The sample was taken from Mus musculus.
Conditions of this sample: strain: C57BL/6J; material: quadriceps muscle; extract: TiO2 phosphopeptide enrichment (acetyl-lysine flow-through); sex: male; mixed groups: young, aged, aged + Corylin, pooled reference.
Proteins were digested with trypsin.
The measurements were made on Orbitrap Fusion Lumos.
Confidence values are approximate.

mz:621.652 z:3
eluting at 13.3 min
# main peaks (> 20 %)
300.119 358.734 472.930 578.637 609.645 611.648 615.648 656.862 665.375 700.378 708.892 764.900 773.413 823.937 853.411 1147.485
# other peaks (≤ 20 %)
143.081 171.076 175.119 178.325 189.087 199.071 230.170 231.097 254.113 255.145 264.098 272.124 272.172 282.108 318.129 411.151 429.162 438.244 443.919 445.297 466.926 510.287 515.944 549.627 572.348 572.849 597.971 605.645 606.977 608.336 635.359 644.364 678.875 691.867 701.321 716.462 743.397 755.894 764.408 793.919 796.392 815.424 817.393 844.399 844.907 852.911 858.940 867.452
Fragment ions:
175.119,y1
272.172,y2
716.462,y4
358.734,y4^2
510.287,y7^2
665.375,y10^2
708.892,y11^2
773.413,y12^2
515.944,y12^3
823.937,y13^2
549.627,y13^3
867.452,y14^2
578.637,y14^3
318.129,b3
1147.485,b11
796.392,b13^2
255.145,y2-NH3
608.336,y9-NH3^2
656.862,y10-NH3^2
700.378,y11-NH3^2
764.408,y12-H2O^2
764.900,y12-NH3^2
815.424,y13-NH3^2
858.940,y14-NH3^2
199.071,b2-H2O
300.119,b3-H2O
429.162,b4-H2O
189.087,a2
615.648,precursor-H2O^3
231.097,int(TE)
445.297,int(K(+229.16)S)
230.170,tag ion
Candidate: (+42.01)-SSTESPGRTSDK(+229.16)SPR
Reliability: 0.99
Monoisotopic mass: 1861.9333 Da
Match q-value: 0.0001
Protein match: Synaptophysin-like protein 2 (Sypl2, O89104)